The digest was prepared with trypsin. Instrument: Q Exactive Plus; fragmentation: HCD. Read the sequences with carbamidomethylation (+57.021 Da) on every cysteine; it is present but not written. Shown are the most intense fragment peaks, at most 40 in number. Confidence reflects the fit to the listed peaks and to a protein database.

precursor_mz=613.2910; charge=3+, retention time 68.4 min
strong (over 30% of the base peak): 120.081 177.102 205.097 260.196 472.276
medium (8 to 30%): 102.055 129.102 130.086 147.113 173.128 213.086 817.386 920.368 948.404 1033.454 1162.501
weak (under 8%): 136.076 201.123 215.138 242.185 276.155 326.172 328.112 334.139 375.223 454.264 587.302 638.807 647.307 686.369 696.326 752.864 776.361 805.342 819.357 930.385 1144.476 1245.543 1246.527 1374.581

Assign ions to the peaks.
147.113 -> y1, 260.196 -> y2, 375.223 -> y3, 472.276 -> y4, 587.302 -> y5, 686.369 -> y6, 638.807 -> y11²⁺, 696.326 -> y12²⁺, 752.864 -> y13²⁺, 817.386 -> y14²⁺, 205.097 -> b2, 334.139 -> b3, 129.102 -> y1-H2O, 130.086 -> y1-NH3, 242.185 -> y2-H2O, 454.264 -> y4-H2O, 177.102 -> a2, 213.086 -> int DP, 326.172 -> int PDL, 328.112 -> int DPD, 102.055 -> imm. E, 120.081 -> imm. F

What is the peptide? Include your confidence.
GFELDRFDGDVDPDLK [confident, 99%]

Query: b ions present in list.
b2 and b3.

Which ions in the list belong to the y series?
y1, y2, y3, y4, y5, y6, y11, y12, y13 and y14.